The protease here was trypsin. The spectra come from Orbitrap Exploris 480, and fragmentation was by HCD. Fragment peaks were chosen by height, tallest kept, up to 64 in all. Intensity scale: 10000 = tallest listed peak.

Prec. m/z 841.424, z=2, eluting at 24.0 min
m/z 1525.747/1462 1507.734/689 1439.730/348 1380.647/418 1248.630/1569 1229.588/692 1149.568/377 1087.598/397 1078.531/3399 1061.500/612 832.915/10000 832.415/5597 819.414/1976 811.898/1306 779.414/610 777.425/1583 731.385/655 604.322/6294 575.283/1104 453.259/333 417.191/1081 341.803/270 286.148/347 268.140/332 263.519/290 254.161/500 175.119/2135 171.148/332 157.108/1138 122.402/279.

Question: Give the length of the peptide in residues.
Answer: 16 residues.

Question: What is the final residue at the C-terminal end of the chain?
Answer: R, arginine.

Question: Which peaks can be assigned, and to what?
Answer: y1 (175.119), y5 (604.322), y10 (1061.500), y12 (1229.588), y15 (1525.747), b2 (254.161), b4 (453.259), b8 (779.414), b11 (1078.531), b12 (1149.568), b12^2+ (575.283), b13 (1248.630), b15 (1507.734), y1-H2O (157.108), y2-NH3 (286.148), y3-NH3 (417.191), precursor-H2O^2+ (832.415), precursor-NH3^2+ (832.915)

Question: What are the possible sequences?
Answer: RPQAPAGTPSDAVMQR
Estimated probability: 99%

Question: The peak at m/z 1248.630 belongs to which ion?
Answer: m/z 1248.630: b13, the first 13 residues (RPQAPAGTPSDAV), charge 1+.

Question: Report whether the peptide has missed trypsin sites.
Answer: Missed cleavages: none.

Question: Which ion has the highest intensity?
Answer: The ion at m/z 832.915 is precursor-NH3^2+, corresponding to the whole peptide after loss of ammonia.

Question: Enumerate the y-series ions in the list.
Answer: y1, y5, y10, y12 and y15.